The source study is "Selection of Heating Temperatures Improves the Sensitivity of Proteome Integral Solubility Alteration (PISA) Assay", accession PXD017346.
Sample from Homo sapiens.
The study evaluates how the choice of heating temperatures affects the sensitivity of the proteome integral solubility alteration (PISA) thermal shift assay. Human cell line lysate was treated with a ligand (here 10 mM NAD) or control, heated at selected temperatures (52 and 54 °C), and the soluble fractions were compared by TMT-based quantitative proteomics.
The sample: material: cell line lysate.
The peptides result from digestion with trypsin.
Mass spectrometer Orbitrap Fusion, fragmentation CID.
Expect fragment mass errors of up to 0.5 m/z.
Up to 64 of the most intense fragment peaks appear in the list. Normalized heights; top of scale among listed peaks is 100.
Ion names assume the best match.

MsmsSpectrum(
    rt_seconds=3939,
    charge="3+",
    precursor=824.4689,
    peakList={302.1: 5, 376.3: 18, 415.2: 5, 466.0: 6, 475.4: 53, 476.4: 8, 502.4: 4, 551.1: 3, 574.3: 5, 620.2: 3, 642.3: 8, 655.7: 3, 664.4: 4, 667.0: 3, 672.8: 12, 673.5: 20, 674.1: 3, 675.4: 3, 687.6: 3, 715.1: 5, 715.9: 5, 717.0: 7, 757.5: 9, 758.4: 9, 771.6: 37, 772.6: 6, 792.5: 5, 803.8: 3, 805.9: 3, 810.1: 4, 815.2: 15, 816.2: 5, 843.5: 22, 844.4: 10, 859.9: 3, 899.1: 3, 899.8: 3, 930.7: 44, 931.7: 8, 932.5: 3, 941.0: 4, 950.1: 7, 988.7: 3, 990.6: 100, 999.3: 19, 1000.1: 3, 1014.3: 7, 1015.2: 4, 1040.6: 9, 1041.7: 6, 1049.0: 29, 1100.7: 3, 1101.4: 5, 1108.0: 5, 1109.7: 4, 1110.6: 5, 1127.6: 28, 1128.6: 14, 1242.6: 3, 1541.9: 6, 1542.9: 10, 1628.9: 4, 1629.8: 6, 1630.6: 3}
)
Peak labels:
376.3,y1 +K[TMT6plex]
475.4,y2 +V
675.4,y4 +TV
843.5,y6 +PA
930.7,y7 +S
1100.7,y9 +GI
672.8,y11^2 +PF
757.5,b5
1040.6,b7 +PW
1127.6,b8 +S
715.1,b11^2 +PFG
1541.9,b12 +I
771.6,b12^2
1628.9,b13 +S
815.2,b13^2
899.1,b15^2 +PA
999.3,b17^2 +TV
1049.0,b18^2 +V
1109.7,b8-H2O
476.4,y2 isotope
844.4,y6 isotope
931.7,y7 isotope
1041.7,b7 isotope
1128.6,b8 isotope
Best match: [TMT6plex]-LEAVDPWSPFGISPATVVK[TMT6plex]
Confidence: 99%
Mods: a TMT 6/10/11-plex tag on the N-terminus and a TMT 6/10/11-plex tag on K19; Molecular formula: C111[13C]8H185N23[15N]2O31; Precursor error: -1.2 ppm; Bonds covered: 10 of 18; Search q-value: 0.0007; From protein: Scm-like with four MBT domains protein 1 (SFMBT1, Q9UHJ3); Location: 281-299; Neutral mass: 2470.385 Da; Order not shown by the fragments: L1-D5, P6-W7, P9-F10, P14-A15, T16-V17